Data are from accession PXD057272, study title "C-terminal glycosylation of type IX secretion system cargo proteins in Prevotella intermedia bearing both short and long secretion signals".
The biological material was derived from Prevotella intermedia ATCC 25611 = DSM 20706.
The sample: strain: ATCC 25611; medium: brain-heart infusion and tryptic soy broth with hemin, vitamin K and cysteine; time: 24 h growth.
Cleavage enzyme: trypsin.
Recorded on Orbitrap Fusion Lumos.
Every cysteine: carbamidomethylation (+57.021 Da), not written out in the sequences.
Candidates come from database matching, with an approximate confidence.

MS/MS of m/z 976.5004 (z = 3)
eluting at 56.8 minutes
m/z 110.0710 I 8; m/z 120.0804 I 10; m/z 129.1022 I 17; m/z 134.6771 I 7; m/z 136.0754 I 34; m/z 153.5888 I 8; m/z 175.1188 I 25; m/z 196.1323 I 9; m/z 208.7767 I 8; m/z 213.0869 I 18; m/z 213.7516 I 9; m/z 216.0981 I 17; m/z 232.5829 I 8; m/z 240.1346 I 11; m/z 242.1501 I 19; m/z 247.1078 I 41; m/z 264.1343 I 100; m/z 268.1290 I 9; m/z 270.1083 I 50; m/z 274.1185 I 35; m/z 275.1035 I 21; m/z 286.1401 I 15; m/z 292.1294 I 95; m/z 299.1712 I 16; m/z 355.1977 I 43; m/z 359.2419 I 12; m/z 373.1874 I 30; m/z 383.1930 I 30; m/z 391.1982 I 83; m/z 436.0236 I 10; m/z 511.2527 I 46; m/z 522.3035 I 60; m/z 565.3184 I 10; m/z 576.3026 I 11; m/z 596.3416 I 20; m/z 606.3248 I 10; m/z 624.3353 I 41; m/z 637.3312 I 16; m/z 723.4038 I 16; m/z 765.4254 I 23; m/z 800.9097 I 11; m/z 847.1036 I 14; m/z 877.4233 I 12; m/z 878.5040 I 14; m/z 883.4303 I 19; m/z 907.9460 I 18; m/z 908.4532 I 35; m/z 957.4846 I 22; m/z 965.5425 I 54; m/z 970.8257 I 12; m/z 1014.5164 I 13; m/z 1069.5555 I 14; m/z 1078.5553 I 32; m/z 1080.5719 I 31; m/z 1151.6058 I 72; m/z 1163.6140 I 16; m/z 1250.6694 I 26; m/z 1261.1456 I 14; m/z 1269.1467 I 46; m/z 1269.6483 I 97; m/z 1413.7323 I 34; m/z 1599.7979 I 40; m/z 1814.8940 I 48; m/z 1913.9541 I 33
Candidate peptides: {"QYVPDGIQIVSQGEYVADSLKDYLAR": 0.99}
PTMs: none
Molecular formula: C131H203N33O43
Share of listed intensity explained: 79%
Cleavages seen: 16 of 25
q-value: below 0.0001
From protein: Glutamate racemase (murI, A0A2A6EG69)
Protein's organism: Prevotella intermedia
Stretches of unproven order: Q1-Y2, P4-I9, S11-Q12, G13-E14, L24-A25
Fragment matches: 136.0754 immonium Y, 175.1188 y1, 213.0869 internal PD, 216.0981 internal SQ, 242.1501 internal IQ, 264.1343 a2, 270.1083 internal PDG, 274.1185 b2-H2O, 275.1035 b2-NH3, 286.1401 internal DGI, 292.1294 b2, 299.1712 internal GIQ, 359.2419 y3, 373.1874 b3-H2O, 383.1930 internal PDGI, 391.1982 b3, 511.2527 internal PDGIQ, 522.3035 y4, 576.3026 y10²⁺, 624.3353 internal PDGIQI, 637.3312 y5, 765.4254 y6, 878.5040 y7, 883.4303 b8-H2O, 907.9460 y16²⁺, 908.4532 y16²⁺ 13C, 957.4846 y17²⁺, 965.5425 y8, 970.8257 prec-NH3³⁺, 1014.5164 b9, 1080.5719 y9, 1151.6058 y10, 1250.6694 y11, 1269.1467 y23²⁺, 1269.6483 y23²⁺ 13C, 1413.7323 y12, 1599.7979 y14, 1814.8940 y16, 1913.9541 y17